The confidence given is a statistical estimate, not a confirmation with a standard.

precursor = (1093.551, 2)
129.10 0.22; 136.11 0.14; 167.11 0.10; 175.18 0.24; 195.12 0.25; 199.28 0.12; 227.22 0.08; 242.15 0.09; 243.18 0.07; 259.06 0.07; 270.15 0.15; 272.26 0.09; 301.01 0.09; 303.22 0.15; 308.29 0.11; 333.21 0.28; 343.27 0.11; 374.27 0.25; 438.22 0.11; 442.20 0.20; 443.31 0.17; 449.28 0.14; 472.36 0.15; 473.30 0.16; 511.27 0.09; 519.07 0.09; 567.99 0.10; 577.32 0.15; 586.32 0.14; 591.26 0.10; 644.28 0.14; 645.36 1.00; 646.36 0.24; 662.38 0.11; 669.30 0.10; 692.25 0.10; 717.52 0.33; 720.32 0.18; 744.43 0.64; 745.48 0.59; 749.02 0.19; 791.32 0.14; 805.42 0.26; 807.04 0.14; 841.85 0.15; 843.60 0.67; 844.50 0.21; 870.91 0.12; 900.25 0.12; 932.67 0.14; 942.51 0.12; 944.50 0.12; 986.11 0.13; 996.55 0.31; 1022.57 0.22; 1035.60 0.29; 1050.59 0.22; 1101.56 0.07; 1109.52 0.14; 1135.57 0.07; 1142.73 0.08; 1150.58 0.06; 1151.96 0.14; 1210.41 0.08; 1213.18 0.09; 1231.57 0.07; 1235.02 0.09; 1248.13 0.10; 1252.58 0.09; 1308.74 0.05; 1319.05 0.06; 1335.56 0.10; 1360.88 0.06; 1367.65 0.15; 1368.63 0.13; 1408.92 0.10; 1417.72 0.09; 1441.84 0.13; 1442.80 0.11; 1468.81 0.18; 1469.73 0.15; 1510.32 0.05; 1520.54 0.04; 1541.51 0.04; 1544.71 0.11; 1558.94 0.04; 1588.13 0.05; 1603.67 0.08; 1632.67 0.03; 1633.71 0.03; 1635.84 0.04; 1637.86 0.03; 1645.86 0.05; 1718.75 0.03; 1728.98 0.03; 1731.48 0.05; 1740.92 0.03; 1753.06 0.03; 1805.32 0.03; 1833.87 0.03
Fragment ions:
  717.52 a7+
  996.55 y16++
  333.21 y2+
  805.42 b14++
  195.12 b2+
  129.10 y1-H2O+
  749.02 b13++
  577.32 y4+
  1441.84 y11+
  1442.80 y11+ iso1
  308.29 b3+
  167.11 a2+
  591.26 b6-NH3+
  1231.57 b11+
  1635.84 y13+
  1740.92 b15+
Peptide call: GHLENGHPELFHQLMLWK (prob. 0.98)
Source protein: Gem-associated protein 5 (GEMIN5, Q8TEQ6)
Location: 912-929
Species: Homo sapiens
Precursor neutral mass: 2185.087 Da
Stretches of unproven order: G1-H2, E4-N5, G6-H7, P8-F11, H12-Q13, W17-K18

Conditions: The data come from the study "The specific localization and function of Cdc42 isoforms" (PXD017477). The sample comes from Homo sapiens. Conditions of this sample: strain: HEK; material: cell lysate; extract: GFP-Trap immunoprecipitation, on-bead trypsin/LysC digest; time: 2 days after transfection. Proteins were digested with trypsin. Which instrument and fragmentation? Orbitrap Fusion and HCD. Fragment m/z values are accurate only to about 0.5.